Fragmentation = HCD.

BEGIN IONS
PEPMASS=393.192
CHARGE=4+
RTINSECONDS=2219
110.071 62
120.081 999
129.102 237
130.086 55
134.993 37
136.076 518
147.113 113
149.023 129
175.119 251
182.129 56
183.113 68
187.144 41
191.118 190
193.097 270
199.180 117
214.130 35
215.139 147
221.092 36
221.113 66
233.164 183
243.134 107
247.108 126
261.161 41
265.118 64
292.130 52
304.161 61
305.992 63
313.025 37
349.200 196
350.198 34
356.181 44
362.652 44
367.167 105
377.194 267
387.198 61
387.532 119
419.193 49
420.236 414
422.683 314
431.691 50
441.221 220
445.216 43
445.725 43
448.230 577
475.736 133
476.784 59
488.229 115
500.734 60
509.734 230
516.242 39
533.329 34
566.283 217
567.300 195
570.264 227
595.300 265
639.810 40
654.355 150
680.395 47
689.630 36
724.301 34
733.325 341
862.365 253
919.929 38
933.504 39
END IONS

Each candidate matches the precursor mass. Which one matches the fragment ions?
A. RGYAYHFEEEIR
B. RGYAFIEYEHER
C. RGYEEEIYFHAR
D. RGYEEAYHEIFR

B

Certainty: near certain
Peak identities:
175.119,y1+
304.161,y2+
441.221,y3+
221.113,y3++
570.264,y4+
733.325,y5+
367.167,y5++
862.365,y6+
431.691,y6++
488.229,y7++
214.130,b2+
377.194,b3+
448.230,b4+
595.300,b5+
422.683,y6-H2O++
349.200,a3+
420.236,a4+
193.097,GY-CO internal
215.139,IE-CO internal
221.092,GY internal
233.164,FI-CO internal
243.134,IE internal
261.161,FI internal
292.130,GYA internal
110.071,immonium H
120.081,immonium F
136.076,immonium Y